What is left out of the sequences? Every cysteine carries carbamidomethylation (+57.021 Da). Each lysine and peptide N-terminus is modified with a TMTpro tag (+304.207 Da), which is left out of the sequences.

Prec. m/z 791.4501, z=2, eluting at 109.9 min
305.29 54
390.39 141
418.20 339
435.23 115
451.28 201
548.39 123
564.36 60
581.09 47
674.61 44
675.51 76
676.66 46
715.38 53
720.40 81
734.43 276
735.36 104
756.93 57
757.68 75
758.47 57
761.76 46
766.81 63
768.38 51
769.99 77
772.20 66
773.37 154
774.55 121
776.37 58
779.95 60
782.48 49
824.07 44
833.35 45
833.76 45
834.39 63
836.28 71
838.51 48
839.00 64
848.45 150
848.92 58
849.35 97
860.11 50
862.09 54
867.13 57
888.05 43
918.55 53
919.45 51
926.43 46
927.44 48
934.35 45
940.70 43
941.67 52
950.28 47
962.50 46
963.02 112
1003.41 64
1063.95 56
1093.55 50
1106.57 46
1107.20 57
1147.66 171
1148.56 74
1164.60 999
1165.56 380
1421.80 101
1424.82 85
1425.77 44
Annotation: y3 at 435.23, y6 at 734.43, y10 at 1164.60, b1 at 418.20, b5 at 848.45, b6 at 919.45, b8 at 1147.66, b4-H2O at 715.38, a1 at 390.39, precursor-H2O++ at 782.48, y6 iso1 at 735.36, b8 iso1 at 1148.56, y10 iso1 at 1165.56
Rank 1: IPFADALDLFR (confidence 98%)
Mods: only the fixed ones; Chemical formula: C69[13C]7H117N15[15N]2O19; Monoisotopic mass: 1580.8887 Da; Protein match: DNA primase large subunit (PRIM2, P49643); Taxon: Homo sapiens; Observed mass: 1580.886 Da; Order not shown by the fragments: P2-D5, L7-D8, L9-R11

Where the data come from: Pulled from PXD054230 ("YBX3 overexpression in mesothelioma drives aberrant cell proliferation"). Species: Homo sapiens. The sample: material: cultured cells; mixed conditions: mesothelioma patient-derived cell lines 7T, 8T, 13T and healthy primary control cells. The protein sample was treated with trypsin for digestion. Fragmentation: CID; instrument: Orbitrap Fusion Lumos. Fragments were measured at unit resolution, so match them within 0.5 m/z.